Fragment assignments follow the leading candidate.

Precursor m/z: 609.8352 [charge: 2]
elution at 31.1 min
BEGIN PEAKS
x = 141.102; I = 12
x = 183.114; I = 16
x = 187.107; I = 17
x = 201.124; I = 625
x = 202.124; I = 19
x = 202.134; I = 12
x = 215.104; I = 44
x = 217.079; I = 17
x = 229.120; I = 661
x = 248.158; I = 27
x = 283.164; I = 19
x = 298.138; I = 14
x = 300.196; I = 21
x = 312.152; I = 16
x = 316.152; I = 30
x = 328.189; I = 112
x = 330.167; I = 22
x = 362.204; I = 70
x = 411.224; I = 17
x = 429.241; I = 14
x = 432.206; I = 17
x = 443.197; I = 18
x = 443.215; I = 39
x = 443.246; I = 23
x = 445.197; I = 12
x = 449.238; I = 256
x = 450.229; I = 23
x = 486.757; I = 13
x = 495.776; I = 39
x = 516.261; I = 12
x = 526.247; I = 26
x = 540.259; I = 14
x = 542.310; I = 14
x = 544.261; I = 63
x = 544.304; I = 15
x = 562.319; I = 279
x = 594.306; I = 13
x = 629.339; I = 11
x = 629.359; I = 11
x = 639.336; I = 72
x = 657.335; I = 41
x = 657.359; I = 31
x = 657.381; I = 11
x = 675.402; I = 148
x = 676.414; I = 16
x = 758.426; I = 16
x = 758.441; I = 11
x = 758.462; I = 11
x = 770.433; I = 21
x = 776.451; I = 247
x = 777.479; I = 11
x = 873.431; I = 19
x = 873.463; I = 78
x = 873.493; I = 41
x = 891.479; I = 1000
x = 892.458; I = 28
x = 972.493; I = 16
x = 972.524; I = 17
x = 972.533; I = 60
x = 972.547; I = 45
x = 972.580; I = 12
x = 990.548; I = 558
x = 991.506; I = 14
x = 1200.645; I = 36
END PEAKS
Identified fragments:
y2: 248.158
y3: 362.204
y4: 449.238
y5: 562.319
y6: 675.402
y7: 776.451
y8: 891.479
y9: 990.548
y9 2+: 495.776
b2: 229.120
b3: 328.189
b4: 443.215
b5: 544.261
b7: 770.433
y4-NH3: 432.206
y5-H2O: 544.304
y7-H2O: 758.441
y8-H2O: 873.463
y9-H2O: 972.533
b5-H2O: 526.247
b6-H2O: 639.336
a2: 201.124
a3: 300.196
int. VD-CO: 187.107
int. VD: 215.104
int. VDT-H2O: 298.138
int. VDT: 316.152
int. DTL: 330.167
Interpretation: DLVDTLISNTK - 99%
Precursor mass error: +4.5 ppm
Backbone bonds with an ion: 8 of 10
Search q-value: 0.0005
Stretches of unproven order: D1-L2, T10-K11

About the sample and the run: The sample was taken from Opisthorchis viverrini. The study characterises the proteome of the larger extracellular vesicles (microvesicles pelleting at 15,000 g) released by the liver fluke Opisthorchis viverrini. Vesicles were split into surface-exposed peptides, luminal cargo and membrane-associated proteins, and each fraction was analysed by LC-MS/MS. Cleavage enzyme: trypsin. Instrument of acquisition: TripleTOF 6600.